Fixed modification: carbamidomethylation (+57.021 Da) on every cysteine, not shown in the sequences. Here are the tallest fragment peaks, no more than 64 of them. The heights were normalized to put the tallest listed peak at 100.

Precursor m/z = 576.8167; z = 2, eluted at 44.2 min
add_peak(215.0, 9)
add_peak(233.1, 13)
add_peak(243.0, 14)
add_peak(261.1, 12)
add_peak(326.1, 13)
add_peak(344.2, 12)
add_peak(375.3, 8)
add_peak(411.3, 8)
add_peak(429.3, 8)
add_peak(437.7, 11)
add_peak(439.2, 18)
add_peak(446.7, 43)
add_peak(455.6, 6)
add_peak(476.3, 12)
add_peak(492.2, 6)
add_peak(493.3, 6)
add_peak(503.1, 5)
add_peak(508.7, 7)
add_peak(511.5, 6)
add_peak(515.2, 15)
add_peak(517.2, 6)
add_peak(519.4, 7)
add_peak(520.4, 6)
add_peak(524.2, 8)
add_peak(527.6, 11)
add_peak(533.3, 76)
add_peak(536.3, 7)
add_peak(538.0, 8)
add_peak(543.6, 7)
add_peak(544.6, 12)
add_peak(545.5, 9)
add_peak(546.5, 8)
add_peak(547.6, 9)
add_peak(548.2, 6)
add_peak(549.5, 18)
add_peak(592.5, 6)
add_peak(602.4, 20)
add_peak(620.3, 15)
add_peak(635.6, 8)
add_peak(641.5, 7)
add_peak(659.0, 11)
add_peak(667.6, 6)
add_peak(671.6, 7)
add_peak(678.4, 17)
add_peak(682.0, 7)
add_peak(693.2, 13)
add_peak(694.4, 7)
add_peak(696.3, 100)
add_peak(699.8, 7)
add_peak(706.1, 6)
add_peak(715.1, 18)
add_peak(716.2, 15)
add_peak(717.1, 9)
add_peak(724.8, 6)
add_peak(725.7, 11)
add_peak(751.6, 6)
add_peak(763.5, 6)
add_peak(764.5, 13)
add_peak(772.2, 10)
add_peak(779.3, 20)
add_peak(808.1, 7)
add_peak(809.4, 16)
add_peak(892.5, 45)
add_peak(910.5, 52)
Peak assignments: y3 = 375.3; y4 = 476.3; y5 = 533.3; y6 = 696.3; y7 = 809.4; y8 = 910.5; b2 = 243.0; b3 = 344.2; b5 = 620.3; y5-H2O = 515.2; y8-H2O = 892.5; y8-H2O++ = 446.7; b3-H2O = 326.1; b4-H2O = 439.2; b5-H2O = 602.4; a2 = 215.0; a4 = 429.3
Likeliest peptide: LETLYGTSIR
Estimated probability: 0.99
Mods: none; Elemental formula: C51H85N13O17; Error: +0.2 ppm; Explained intensity: 53%

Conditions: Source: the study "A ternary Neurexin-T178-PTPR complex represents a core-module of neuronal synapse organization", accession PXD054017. The study's record names Mus musculus and Rattus norvegicus. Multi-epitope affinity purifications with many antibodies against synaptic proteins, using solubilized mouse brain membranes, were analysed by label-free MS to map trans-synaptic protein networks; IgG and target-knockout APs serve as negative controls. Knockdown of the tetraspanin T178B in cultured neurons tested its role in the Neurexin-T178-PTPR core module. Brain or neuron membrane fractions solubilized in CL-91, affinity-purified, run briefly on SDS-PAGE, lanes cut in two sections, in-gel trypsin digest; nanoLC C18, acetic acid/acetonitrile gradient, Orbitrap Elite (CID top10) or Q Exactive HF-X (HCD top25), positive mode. Digestion was done with trypsin. Acquired with CID fragmentation. Fragment masses are of low resolution, good to about 0.5 m/z.